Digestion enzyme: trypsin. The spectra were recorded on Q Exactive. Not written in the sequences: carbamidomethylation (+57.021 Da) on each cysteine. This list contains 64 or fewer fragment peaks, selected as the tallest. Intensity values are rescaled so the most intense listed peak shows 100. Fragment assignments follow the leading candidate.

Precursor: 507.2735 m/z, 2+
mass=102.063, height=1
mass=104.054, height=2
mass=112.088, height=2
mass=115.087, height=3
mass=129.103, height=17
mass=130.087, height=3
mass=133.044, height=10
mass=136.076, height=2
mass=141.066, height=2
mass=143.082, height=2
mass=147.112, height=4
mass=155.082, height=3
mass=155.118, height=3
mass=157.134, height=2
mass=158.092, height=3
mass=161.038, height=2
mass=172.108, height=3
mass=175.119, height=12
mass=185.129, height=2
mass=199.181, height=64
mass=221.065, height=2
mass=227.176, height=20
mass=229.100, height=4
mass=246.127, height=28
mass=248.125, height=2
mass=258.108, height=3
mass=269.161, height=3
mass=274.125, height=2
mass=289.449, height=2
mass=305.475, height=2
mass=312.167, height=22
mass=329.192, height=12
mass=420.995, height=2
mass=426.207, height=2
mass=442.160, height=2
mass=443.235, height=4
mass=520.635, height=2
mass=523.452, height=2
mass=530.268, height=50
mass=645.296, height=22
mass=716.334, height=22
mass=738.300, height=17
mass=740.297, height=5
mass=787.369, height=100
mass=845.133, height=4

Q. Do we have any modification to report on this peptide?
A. None.

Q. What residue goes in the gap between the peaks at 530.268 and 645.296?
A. The observed gap, 115.028, agrees with the residue mass of aspartate (D), 115.027.

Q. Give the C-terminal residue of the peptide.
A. The residue is arginine (R).

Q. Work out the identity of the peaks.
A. y8+ = 787.369, a2+ = 199.181, y5+ = 530.268, y7+ = 716.334, y6+ = 645.296, y3-NH3+ = 312.167, b2+ = 227.176, y3+ = 329.192, y1+ = 175.119, y4+ = 443.235, internal-AA-CO = 115.087, y1-NH3+ = 158.092, internal-PG = 155.082, internal-AAD = 258.108, y4-NH3+ = 426.207, internal-AA = 143.082, immonium R-NH3 = 112.088, internal-IA-CO = 157.134, internal-IA = 185.129

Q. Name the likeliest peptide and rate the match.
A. LIAADSNPGR
Confidence: 99%
Other possibilities: none